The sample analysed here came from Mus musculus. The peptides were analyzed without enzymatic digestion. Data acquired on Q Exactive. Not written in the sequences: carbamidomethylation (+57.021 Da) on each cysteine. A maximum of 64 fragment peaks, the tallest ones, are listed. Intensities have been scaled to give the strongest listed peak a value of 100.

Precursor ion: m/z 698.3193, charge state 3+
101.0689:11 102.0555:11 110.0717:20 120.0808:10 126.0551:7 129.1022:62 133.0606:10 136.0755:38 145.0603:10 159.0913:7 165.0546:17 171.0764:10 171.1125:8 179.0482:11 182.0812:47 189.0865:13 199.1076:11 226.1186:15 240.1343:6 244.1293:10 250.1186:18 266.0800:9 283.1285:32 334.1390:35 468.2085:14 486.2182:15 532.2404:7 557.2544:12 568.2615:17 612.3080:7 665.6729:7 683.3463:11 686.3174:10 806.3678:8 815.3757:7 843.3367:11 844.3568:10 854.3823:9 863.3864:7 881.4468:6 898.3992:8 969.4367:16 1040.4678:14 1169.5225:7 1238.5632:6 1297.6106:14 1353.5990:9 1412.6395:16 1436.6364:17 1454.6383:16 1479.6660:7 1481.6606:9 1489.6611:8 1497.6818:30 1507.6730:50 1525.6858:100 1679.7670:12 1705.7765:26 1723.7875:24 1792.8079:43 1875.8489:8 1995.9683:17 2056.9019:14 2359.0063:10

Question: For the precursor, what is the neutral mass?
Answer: That works out to 2091.936 Da: (m/z − 1.00728) × 3.

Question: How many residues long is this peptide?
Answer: 21 residues long.

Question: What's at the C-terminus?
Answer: Tyrosine, symbol Y.

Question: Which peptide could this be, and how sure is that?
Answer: (+42.01)-ADKEAGGGDAGPRETAPTSTY - 99%

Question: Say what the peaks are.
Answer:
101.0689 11 n/a
102.0555 11 E immonium
110.0717 20 n/a
120.0808 10 n/a
126.0551 7 n/a
129.1022 62 n/a
133.0606 10 n/a
136.0755 38 Y immonium
145.0603 10 n/a
159.0913 7 n/a
165.0546 17 n/a
171.0764 10 internal-TS-H2O
171.1125 8 internal-PT-CO
179.0482 11 n/a
182.0812 47 y1
189.0865 13 internal-TS
199.1076 11 internal-PT
226.1186 15 internal-AGP
240.1343 6 n/a
244.1293 10 internal-DK
250.1186 18 n/a
266.0800 9 n/a
283.1285 32 y2
334.1390 35 n/a
468.2085 14 b4-H2O
486.2182 15 b4
532.2404 7 n/a
557.2544 12 b5
568.2615 17 y5
612.3080 7 n/a
665.6729 7 n/a
683.3463 11 n/a
686.3174 10 n/a
806.3678 8 n/a
815.3757 7 n/a
843.3367 11 n/a
844.3568 10 n/a
854.3823 9 n/a
863.3864 7 n/a
881.4468 6 n/a
898.3992 8 n/a
969.4367 16 n/a
1040.4678 14 n/a
1169.5225 7 n/a
1238.5632 6 n/a
1297.6106 14 n/a
1353.5990 9 b14
1412.6395 16 n/a
1436.6364 17 b15-H2O
1454.6383 16 b15
1479.6660 7 y15
1481.6606 9 n/a
1489.6611 8 n/a
1497.6818 30 a16
1507.6730 50 b16-H2O
1525.6858 100 b16
1679.7670 12 n/a
1705.7765 26 b18-H2O
1723.7875 24 b18
1792.8079 43 b19-H2O
1875.8489 8 n/a
1995.9683 17 n/a
2056.9019 14 n/a
2359.0063 10 n/a

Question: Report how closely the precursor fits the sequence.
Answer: With a calculated m/z of 698.3188, the error comes to +0.7 ppm.

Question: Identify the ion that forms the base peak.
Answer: For m/z 1525.6858, the assignment is b16: the first 16 residues (ADKEAGGGDAGPRETA), charge 1+.

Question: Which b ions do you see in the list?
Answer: b4, b5, b14, b15, b16 and b18.